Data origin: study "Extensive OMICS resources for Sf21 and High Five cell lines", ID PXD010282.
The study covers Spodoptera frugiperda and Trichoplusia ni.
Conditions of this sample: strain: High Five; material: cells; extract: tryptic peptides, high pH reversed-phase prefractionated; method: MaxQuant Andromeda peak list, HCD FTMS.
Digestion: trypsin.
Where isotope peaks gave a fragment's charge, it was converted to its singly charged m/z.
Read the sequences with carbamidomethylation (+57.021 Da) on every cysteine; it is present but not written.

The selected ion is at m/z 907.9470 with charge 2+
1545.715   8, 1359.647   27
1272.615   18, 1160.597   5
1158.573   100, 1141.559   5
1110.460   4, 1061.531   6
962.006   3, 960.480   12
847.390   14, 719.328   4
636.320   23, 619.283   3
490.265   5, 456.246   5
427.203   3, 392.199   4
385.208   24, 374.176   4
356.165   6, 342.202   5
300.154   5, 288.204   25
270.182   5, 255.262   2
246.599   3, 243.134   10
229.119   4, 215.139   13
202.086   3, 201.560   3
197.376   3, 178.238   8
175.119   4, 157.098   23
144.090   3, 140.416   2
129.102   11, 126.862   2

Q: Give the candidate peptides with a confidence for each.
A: (carb)-LLDASNPTLQNDSDLR, 85%

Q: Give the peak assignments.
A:
- 129.10: a1
- 157.10: b1
- 175.12: y1
- 215.14: internal TL
- 229.12: internal LD
- 270.18: b2
- 288.20: y2
- 300.15: internal LDA
- 385.21: b3
- 456.25: b4
- 490.27: y4
- 719.33: y6
- 847.39: y7
- 960.48: y8
- 1061.53: y9
- 1141.56: y10-NH3
- 1158.57: y10
- 1272.62: y11
- 1359.65: y12
- 1545.72: y14

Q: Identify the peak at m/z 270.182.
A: Peak m/z 270.182 -> b2: the first 2 residues (LL), charge 1+.

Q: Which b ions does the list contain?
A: b1, b2, b3 and b4.

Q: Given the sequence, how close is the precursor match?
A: Error -0.6 ppm vs. calculated m/z 907.9476.

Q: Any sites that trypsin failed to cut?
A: None present.